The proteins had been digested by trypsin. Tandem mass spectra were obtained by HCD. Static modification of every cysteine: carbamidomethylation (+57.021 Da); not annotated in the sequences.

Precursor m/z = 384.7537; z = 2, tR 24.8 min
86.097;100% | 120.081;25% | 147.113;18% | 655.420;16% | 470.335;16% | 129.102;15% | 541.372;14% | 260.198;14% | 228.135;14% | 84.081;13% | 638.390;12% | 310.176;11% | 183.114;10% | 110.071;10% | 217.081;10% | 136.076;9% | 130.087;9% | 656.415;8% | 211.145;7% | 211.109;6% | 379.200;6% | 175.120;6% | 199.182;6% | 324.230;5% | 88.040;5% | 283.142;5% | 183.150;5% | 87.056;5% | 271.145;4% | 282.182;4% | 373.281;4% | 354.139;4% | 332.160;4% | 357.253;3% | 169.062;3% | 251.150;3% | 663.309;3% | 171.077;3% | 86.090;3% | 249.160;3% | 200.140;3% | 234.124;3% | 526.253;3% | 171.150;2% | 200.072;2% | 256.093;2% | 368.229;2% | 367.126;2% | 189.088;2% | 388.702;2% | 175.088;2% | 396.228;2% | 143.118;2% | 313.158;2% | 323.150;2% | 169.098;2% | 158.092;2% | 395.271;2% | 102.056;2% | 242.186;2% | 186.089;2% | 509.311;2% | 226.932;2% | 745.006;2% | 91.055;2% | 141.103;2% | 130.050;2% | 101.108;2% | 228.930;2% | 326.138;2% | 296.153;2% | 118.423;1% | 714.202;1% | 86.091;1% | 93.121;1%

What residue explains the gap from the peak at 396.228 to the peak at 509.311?
With a residue mass of 113.084, leucine or isoleucine (L/I) matches the gap of 113.083.

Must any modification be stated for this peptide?
None.

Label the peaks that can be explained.
K-NH3 immonium (84.081) | L/I immonium (86.097) | N immonium (87.056) | K immonium (101.108) | y1-H2O (129.102) | y1-NH3 (130.087) | internal AP-CO (141.103) | y1 (147.113) | internal NA-CO (158.092) | internal AP (169.098) | internal PI-CO (183.150) | internal NA (186.089) | a2 (200.140) | b2-NH3 (211.109) | internal PI (211.145) | b2 (228.135) | y2-H2O (242.186) | y2 (260.198) | internal API (282.182) | internal NAP (283.142) | internal PIL (324.230) | a4 (368.229) | y3 (373.281) | b4-NH3 (379.200) | b4 (396.228) | y4 (470.335) | b5 (509.311) | y5 (541.372) | y6-NH3 (638.390) | y6 (655.420)

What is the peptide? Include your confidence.
LNAPILK - 0.99

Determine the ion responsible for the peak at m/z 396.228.
Identity of m/z 396.228: b4 - the first 4 residues (LNAP), charge 1+.